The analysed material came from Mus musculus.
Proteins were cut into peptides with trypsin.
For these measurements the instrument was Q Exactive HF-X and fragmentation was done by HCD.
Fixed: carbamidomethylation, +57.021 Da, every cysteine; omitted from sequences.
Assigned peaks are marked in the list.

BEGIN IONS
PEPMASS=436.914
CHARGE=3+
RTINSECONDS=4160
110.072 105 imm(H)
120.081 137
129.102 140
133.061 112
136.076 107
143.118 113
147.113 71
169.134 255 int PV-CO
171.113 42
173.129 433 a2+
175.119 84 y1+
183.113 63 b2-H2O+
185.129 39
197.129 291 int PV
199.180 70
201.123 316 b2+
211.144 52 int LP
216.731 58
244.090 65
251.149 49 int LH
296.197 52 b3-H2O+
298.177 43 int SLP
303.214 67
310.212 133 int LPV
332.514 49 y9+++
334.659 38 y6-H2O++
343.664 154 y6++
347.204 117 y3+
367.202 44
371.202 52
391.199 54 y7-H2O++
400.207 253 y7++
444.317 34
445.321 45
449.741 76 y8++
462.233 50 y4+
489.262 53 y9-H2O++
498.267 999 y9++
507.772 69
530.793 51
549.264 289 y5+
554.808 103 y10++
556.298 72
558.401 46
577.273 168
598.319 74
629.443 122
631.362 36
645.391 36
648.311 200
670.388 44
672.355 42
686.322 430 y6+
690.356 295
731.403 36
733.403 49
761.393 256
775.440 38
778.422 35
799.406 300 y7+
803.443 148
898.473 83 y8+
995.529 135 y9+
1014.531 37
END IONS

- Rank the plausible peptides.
  ISLPVLHSDTAR - 99%